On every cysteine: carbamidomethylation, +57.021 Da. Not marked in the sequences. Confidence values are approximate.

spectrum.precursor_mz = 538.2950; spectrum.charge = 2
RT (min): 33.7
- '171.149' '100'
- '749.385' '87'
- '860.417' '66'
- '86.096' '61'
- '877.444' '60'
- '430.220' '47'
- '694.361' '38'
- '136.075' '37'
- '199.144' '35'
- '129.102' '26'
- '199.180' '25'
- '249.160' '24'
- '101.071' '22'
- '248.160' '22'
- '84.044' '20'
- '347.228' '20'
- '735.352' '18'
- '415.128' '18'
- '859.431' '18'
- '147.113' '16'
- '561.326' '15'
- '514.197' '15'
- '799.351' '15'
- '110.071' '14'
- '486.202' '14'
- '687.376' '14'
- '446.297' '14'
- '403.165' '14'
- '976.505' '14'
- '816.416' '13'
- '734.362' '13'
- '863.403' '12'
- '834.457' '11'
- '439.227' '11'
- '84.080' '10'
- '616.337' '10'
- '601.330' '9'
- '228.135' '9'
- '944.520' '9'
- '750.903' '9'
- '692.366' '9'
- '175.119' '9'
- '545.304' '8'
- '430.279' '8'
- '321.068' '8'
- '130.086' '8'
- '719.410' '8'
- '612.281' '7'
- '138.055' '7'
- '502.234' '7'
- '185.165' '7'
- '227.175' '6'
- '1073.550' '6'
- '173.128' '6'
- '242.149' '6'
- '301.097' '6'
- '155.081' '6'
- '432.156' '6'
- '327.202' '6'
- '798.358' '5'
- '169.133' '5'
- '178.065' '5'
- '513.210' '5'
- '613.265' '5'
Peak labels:
| m/z | ion |
|---|---|
| 84.044 | imm(Q-NH3) |
| 84.080 | imm(K-NH3) |
| 101.071 | imm(Q) |
| 129.102 | y1-H2O |
| 130.086 | y1-NH3 |
| 147.113 | y1 |
| 171.149 | a2 |
| 199.144 | b2 |
| 228.135 | int VQ |
| 248.160 | y2 |
| 327.202 | b3 |
| 347.228 | y3 |
| 403.165 | int GMDV |
| 430.220 | y8-H2O++ |
| 432.156 | int QGMD |
| 439.227 | y8++ |
| 446.297 | y4 |
| 561.326 | y5 |
| 612.281 | b6-H2O |
| 613.265 | b6-NH3 |
| 692.366 | y6 |
| 749.385 | y7 |
| 859.431 | y8-H2O |
| 860.417 | y8-NH3 |
| 877.444 | y8 |
| 976.505 | y9 |
Proposed peptide: VVQGMDVVTK
Probability: 0.99
Modifications: none | Elemental formula: C46H82N12O15S | Share of listed intensity explained: 57% | Cleavages seen: 9 of 9 | Measured neutral mass: 1074.575 Da | Residues the ladder does not order: none
Another precursor seems to contribute: LLGEKEKEAADLAAR, charge 3, m/z 538.63; its peaks: y1 175.119, b2 227.175, y4 430.279, y5 545.304, y6 616.337, y7 687.376, y8 816.416, y9 944.520, y10 1073.550

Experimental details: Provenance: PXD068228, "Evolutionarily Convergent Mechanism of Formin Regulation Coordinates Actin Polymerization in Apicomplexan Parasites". Species sampled: Toxoplasma gondii ME49. Experimental condition: strain: ME49; extract: in-gel tryptic digest. Proteolysis was carried out with trypsin. The instrument in this experiment was Orbitrap Eclipse.